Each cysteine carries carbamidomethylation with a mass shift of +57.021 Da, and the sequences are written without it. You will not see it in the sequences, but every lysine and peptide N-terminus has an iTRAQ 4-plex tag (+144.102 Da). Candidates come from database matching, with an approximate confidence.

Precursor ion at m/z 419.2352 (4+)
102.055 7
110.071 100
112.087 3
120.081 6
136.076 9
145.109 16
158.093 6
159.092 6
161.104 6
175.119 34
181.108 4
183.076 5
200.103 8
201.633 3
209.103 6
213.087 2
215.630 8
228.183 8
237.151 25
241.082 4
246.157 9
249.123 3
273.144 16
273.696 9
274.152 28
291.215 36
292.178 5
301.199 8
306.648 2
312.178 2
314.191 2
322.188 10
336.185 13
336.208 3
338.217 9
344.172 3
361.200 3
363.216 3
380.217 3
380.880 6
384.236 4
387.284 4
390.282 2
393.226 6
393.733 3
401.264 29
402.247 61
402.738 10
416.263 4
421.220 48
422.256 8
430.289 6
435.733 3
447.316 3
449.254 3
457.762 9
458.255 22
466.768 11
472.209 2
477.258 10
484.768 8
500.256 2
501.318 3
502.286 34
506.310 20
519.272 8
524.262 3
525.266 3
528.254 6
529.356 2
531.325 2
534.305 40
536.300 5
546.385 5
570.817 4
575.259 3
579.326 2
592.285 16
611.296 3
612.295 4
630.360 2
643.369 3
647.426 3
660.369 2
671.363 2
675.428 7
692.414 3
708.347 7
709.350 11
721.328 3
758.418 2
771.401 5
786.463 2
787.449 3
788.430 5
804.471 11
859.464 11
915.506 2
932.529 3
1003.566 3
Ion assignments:
102.055	immonium E
110.071	immonium H
112.087	immonium R-NH3
120.081	immonium F
145.109	intact tag
158.093	y1-NH3
175.119	y1
181.108	int HA-CO
200.103	int AQ
209.103	int HA
246.157	a1
273.696	y3(2+)
274.152	b1
322.188	int LHA
336.185	b4(2+)
338.217	y4(2+)
380.880	y8(3+)
393.226	a2
393.733	y5-H2O(2+)
402.738	y5(2+)
421.220	b2
430.289	y2-NH3
435.733	b6(2+)
447.316	y2
457.762	y6-H2O(2+)
458.255	y6-NH3(2+)
466.768	y6(2+)
500.256	b7(2+)
501.318	int EVK
502.286	y7(2+)
506.310	a3
529.356	y3-NH3
534.305	b3
546.385	y3
570.817	y8(2+)
630.360	int EEVK
643.369	a4
671.363	b4
675.428	y4
786.463	y5-H2O
787.449	y5-NH3
804.471	y5
915.506	y6-NH3
932.529	y6
1003.566	y7
Putative peptide: EFLHAQEEVKR (99%)
PTMs: only the fixed ones | Theoretical neutral mass: 1672.9140 Da | Precursor error: -1.4 ppm | Matched intensity: 57% | Bond coverage: 10 of 10 | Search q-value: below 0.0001 | Protein: 26S proteasome regulatory subunit 6B (Psmc4, P54775) | Taxon: Mus musculus | Observed mass: 1672.912 Da

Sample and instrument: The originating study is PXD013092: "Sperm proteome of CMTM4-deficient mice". Species sampled: Mus musculus. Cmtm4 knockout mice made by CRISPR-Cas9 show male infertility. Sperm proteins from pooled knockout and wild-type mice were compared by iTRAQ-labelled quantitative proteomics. Experimental condition: material: sperm; itraq mix: Cmtm4 knockout and wild type. Proteolysis: trypsin. Instrument: Q Exactive.